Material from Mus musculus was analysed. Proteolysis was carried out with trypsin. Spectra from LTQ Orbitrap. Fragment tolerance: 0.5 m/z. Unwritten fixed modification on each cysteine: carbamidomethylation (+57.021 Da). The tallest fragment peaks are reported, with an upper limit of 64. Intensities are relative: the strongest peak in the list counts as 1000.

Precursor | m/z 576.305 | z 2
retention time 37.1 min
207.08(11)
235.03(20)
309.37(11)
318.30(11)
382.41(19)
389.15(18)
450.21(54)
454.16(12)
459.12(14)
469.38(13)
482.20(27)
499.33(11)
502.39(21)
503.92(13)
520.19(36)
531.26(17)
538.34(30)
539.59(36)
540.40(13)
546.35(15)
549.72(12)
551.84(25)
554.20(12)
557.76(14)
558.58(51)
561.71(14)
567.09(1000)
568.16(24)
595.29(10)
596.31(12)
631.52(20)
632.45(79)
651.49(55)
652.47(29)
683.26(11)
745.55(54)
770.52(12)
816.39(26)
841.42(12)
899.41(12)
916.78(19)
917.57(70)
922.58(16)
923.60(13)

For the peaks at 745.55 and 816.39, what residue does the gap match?
The distance between the peaks is 70.84, which fits the residue mass of alanine (A), 71.04.

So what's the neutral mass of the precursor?
In daltons, 1150.595, from (m/z − 1.00728) × 2.

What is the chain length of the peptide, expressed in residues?
It has 11 residues.

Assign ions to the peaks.
b2: 235.03
b5-H2O: 502.39
b5: 520.19
precursor-H2O 2+: 567.09
y6: 632.45
y7: 745.55
y8: 816.39
y9: 917.57

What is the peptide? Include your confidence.
YATALYSAASK(+6.02) - 0.99

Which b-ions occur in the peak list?
b2 and b5.

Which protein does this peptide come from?
ATP synthase peripheral stalk subunit OSCP, mitochondrial (Atp5po, Q9DB20), residues 41 to 51.

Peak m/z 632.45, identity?
The signal at m/z 632.45 corresponds to y6, namely the last 6 residues (YSAASK), charge 1+.

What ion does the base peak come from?
m/z 567.09 is identified as precursor-H2O 2+, representing the whole peptide after loss of water.